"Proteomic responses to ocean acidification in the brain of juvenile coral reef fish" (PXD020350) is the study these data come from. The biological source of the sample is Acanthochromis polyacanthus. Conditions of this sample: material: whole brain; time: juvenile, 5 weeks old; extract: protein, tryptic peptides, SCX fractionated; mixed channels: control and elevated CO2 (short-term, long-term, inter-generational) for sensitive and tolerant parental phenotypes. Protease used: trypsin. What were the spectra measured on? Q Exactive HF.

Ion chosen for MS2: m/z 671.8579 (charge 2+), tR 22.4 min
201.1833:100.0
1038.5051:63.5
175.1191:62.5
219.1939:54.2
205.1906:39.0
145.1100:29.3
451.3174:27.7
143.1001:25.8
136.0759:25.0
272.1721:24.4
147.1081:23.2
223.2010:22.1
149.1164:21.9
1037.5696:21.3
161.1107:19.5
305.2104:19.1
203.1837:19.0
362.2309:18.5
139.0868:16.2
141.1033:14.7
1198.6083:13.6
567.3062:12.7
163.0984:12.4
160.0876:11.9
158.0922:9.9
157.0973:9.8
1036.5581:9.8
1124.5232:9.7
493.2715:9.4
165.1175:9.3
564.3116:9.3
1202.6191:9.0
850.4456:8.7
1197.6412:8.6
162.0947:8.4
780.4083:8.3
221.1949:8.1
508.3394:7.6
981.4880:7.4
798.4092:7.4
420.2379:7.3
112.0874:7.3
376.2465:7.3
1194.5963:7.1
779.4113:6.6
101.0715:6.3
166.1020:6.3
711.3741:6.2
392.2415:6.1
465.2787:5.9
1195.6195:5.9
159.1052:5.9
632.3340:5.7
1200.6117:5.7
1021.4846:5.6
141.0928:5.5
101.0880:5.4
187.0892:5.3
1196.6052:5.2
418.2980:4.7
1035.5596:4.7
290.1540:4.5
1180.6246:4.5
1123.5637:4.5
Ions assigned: imm Q 101.0715, imm R-NH3 112.0874, y1-NH3 158.0922, y1 175.1191, tag ion 305.2104, b1 362.2309, a2 465.2787, b2 493.2715, b3 564.3116, y5 632.3340, b4 711.3741, y6 779.4113, b5-H2O 780.4083, b5 798.4092, y7 850.4456, y8 981.4880
Sequence: (itraq8)-GMAFSLQER
Posterior probability: 99%
Modified residues: an iTRAQ 8-plex tag on the N-terminus; Intensity explained: 20%; Bonds covered: 6 of 8; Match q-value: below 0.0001; Neutral mass: 1341.701 Da; Residues whose order the peaks leave open: L6-E8